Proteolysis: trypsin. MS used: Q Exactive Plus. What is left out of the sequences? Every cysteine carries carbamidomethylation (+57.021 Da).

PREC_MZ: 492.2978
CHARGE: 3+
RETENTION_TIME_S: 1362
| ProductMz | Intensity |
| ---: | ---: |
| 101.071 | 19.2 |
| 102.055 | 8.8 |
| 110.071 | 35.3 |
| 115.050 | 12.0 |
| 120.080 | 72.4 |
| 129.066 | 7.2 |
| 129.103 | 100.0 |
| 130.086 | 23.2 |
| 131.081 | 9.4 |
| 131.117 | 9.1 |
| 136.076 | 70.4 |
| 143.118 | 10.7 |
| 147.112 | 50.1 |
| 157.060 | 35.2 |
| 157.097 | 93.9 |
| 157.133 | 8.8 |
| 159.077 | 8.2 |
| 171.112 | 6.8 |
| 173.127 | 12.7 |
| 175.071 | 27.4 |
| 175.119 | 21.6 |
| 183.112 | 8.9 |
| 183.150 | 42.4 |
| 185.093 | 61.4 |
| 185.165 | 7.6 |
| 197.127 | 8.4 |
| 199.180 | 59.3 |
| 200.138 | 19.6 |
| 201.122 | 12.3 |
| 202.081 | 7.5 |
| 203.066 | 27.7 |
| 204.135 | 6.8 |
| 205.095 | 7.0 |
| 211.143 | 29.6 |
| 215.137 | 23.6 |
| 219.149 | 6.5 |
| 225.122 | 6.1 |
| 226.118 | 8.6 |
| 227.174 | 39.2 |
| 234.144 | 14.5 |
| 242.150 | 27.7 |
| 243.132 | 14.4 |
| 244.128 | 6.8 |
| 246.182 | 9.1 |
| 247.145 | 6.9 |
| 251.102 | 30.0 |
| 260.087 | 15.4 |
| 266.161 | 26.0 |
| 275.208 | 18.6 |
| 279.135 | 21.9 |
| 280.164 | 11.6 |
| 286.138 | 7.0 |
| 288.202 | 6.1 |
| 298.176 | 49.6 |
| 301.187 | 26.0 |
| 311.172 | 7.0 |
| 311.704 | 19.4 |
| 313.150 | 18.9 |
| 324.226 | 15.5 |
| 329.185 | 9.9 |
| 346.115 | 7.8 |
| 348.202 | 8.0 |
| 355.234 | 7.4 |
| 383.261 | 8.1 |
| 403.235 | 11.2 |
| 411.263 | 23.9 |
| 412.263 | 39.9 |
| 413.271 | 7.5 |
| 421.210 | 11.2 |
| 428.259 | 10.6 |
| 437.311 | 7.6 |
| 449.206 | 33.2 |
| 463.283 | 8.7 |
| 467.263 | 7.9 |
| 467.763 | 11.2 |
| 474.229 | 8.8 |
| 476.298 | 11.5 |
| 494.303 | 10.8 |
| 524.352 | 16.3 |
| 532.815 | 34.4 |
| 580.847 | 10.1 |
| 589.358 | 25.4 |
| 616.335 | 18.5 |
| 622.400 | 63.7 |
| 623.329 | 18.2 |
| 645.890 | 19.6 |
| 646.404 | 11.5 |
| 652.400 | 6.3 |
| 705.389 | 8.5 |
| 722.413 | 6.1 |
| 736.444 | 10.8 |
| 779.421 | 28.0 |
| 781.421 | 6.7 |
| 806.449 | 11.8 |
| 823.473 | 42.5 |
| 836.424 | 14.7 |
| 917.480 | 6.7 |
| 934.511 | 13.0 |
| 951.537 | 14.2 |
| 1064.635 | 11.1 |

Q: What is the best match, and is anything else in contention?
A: SPLLLQSNPIHKK (99%)

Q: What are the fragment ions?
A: imm(Q) at 101.071, imm(H) at 110.071, y1-H2O at 129.103, y1-NH3 at 130.086, y1 at 147.112, a2 at 157.097, b2 at 185.093, y2 at 275.208, b3-H2O at 280.164, b3 at 298.176, y5 2+ at 311.704, int PLL at 324.226, int PIH at 348.202, int LLQ at 355.234, y7-H2O 2+ at 403.235, b4 at 411.263, y3 at 412.263, int PLLL at 437.311, y12 3+ at 463.283, y8-H2O 2+ at 467.263, y8-NH3 2+ at 467.763, int PIHK at 476.298, b5 at 524.352, y9 2+ at 532.815, y10-NH3 2+ at 580.847, y10 2+ at 589.358, y5 at 622.400, y11 2+ at 645.890, b6 at 652.400, b7-NH3 at 722.413, y6 at 736.444, y7-NH3 at 806.449, y7 at 823.473, y8-NH3 at 934.511, y8 at 951.537, y9 at 1064.635